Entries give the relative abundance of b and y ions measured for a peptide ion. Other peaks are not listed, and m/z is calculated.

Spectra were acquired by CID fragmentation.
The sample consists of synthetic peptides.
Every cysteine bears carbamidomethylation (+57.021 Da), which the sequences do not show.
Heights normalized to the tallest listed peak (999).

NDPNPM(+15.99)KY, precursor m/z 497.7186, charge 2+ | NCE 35
880.387(20) [y7], 813.356(160) [b7], 765.360(999) [y6], 685.261(100) [b6]
668.307(50) [y5], 554.264(230) [y4], 538.226(10) [b5], 457.212(80) [y3]
441.173(200) [b4], 407.182(210) [b7++], 383.184(669) [y6++], 327.130(20) [b3]
310.176(60) [y2], 230.077(380) [b2], 182.081(150) [y1]

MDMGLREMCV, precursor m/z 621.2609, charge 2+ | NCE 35
1124.436(71) [b9], 1110.474(102) [y9], 995.447(245) [y8], 964.405(836) [b8]
864.407(398) [y7], 833.364(184) [b7], 807.385(82) [y6], 704.322(235) [b6]
694.301(449) [y5], 562.721(999) [b9++], 555.741(61) [y9++], 548.221(326) [b5]
538.200(61) [y4], 498.227(428) [y8++], 482.706(71) [b8++], 435.137(41) [b4]
432.707(51) [y7++], 417.186(92) [b7++], 409.157(92) [y3], 404.196(20) [y6++]
378.115(82) [b3], 278.117(367) [y2], 247.075(163) [b2]

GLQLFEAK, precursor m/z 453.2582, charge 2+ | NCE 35
759.404(90) [b7], 735.404(929) [y6], 688.366(100) [b6], 607.345(999) [y5]
559.324(160) [b5], 494.261(629) [y4], 424.747(20) [y7++], 412.255(300) [b4]
368.205(819) [y6++], 347.193(210) [y3], 299.171(440) [b3], 218.150(160) [y2]
171.113(300) [b2], 147.113(30) [y1]

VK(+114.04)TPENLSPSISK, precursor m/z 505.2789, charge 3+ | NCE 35
983.516(20) [b8], 896.484(30) [b7], 845.473(40) [y8], 783.400(210) [b6]
731.430(100) [y7], 707.880(10) [y12++], 684.362(20) [b12++], 669.357(120) [b5]
640.846(30) [b11++], 618.346(839) [y6], 586.812(50) [y11++], 540.788(10) [b9++]
536.288(30) [y10++], 531.314(799) [y5], 492.261(649) [b8++], 487.761(40) [y9++]
448.745(999) [b7++], 443.261(40) [b3], 423.240(170) [y8++], 392.203(220) [b6++]
366.219(60) [y7++], 342.214(50) [b2], 335.182(70) [b5++], 309.676(90) [y6++]
270.661(20) [b4++], 266.160(90) [y5++], 234.145(20) [y2]

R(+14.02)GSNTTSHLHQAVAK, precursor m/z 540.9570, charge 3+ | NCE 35
1105.550(10) [b10], 1091.596(10) [y10], 990.548(60) [y9], 968.491(110) [b9]
903.516(50) [y8], 855.407(110) [b8], 766.457(260) [y7], 737.879(739) [b14++]
725.873(60) [y14++], 718.348(220) [b7], 702.361(789) [b13++], 653.847(130) [y12++]
653.373(999) [y6], 631.316(80) [b6], 617.308(240) [b11++], 553.279(200) [b10++]
530.268(130) [b5], 516.314(160) [y5], 495.778(120) [y9++], 484.749(190) [b9++]
452.262(80) [y8++], 429.220(70) [b4], 428.207(310) [b8++], 388.255(80) [y4]
383.732(80) [y7++], 359.678(10) [b7++], 327.190(10) [y6++], 317.218(80) [y3]
316.162(10) [b6++], 315.178(20) [b3], 228.146(10) [b2], 218.150(110) [y2]

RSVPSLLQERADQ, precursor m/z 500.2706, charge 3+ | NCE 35
881.520(10) [b8], 859.427(30) [y7], 753.462(140) [b7], 746.343(390) [y6]
676.868(999) [b12++], 671.852(20) [y12++], 640.378(679) [b6], 628.336(20) [y11++]
619.354(440) [b11++], 618.284(340) [y5], 583.836(280) [b10++], 578.801(20) [y10++]
527.294(50) [b5], 505.785(50) [b9++], 489.242(180) [y4], 486.759(40) [y8++]
441.264(210) [b8++], 440.262(30) [b4], 430.217(200) [y7++], 377.235(739) [b7++]
373.675(190) [y6++], 343.209(40) [b3], 333.140(50) [y3], 320.692(70) [b6++]
309.646(10) [y5++], 262.103(110) [y2], 245.124(20) [y4++], 244.140(20) [b2]
147.076(40) [y1]

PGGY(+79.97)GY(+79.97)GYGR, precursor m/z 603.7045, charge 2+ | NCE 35
1109.349(579) [y9], 1052.328(410) [y8], 1032.290(100) [b9], 995.306(200) [y7]
975.269(140) [b8], 812.205(80) [b7], 755.184(220) [b6], 752.276(999) [y6]
695.255(180) [y5], 555.178(729) [y9++], 526.667(220) [y8++], 512.154(200) [b5]
498.157(130) [y7++], 455.133(659) [b4], 452.225(430) [y4], 395.204(90) [y3]
376.642(40) [y6++], 348.131(40) [y5++], 232.140(230) [y2], 212.103(110) [b3]
175.119(40) [y1]

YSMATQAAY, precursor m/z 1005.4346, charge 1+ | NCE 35
842.371(37) [y8], 824.361(999) [b8], 755.339(62) [y7], 753.324(487) [b7]
682.286(212) [b6], 624.299(37) [y6], 554.228(87) [b5], 553.262(100) [y5]
453.180(37) [b4], 452.214(75) [y4]